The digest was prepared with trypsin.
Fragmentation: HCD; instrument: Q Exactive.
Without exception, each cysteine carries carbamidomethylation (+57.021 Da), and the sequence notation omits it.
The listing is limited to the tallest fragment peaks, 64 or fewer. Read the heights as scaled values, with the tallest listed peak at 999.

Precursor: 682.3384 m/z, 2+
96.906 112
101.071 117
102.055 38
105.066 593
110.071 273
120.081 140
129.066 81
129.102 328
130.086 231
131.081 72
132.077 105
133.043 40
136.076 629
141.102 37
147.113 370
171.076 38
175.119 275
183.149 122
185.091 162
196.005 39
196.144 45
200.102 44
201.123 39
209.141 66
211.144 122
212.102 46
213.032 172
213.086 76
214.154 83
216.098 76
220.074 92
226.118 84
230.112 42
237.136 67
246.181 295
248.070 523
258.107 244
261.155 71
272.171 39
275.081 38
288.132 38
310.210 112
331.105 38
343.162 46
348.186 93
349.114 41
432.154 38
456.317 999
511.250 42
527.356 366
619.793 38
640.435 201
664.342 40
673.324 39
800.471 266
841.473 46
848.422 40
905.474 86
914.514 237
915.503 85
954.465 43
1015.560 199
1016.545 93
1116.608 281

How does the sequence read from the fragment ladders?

Precursor neutral mass is 1362.662 Da (m/z 682.3384, charge state 2+).

From the C-terminus, the y series, with water plus one proton (19.018) as its origin:
y1 147.113: +128.095 = K
y2 246.181: +99.068 = V
y4 456.317: +210.136 = a gap consistent with L/I + P
y5 527.356: +71.039 = A
y6 640.435: +113.079 = L/I
y7 800.471: +160.036 = C(+57.02)
y8 914.514: +114.043 = N
y9 1015.560: +101.046 = T
y10 1116.608: +101.048 = T
Last y -> MH+ (whole peptide): 247.06 = a gap consistent with C(+57.02) + S

b series (read from the N-terminus; start 1.007, a proton):
b2 248.070: +247.063 = a gap consistent with C(+57.02) + S
b3 349.114: +101.044 = T

Reading, N- to C-terminus: <247.063>TTNCLA<210.136>VK (unresolved stretches are given as masses). L = Leu or Ile.

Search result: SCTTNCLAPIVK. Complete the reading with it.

247.063: SC[Carbamidomethyl], 247.063 by calculation
210.136: PI, 210.137 by calculation
Its calculated mass is 1362.664 Da, and the precursor gives 1362.662.

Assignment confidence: 99%
What each peak is:
456.317	y4
248.070	b2
147.113	y1
527.356	y5
129.102	y1-H2O
246.181	y2
1116.608	y10
800.471	y7
914.514	y8
130.086	y1-NH3
640.435	y6
1015.560	y9
211.144	internal PI
183.149	internal PI-CO
310.210	internal PIV
220.074	a2
216.098	internal TN
349.114	b3
133.043	Imm-C(cam)
275.081	internal NC
432.154	b4-H2O
331.105	b3-H2O